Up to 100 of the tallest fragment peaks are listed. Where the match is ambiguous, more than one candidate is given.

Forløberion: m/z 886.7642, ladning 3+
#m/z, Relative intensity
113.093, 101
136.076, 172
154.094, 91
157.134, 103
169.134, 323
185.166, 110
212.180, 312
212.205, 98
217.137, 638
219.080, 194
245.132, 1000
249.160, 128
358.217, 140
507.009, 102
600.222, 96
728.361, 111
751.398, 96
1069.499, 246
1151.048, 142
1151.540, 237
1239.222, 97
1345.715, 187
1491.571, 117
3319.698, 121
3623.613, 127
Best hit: IMIYGDYDADGVTSTSVMLHTLQK - 60%
Ion assignments: 136.08 Y immonium, 217.14 a2, 245.13 b2, 358.22 b3, 751.40 y14 2+, 1069.50 y20 2+, 1151.05 y21 2+, 1345.72 y12

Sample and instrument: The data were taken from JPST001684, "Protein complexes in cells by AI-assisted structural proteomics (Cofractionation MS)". Derived from Bacillus subtilis subsp. subtilis str. 168. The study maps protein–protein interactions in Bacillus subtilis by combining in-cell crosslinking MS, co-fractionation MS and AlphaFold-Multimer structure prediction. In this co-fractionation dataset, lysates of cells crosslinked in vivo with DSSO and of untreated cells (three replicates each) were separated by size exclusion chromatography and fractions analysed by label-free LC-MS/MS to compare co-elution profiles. Experimental condition: strain: 168. The proteins had been digested by trypsin. The experiment used Q Exactive as its mass spectrometer.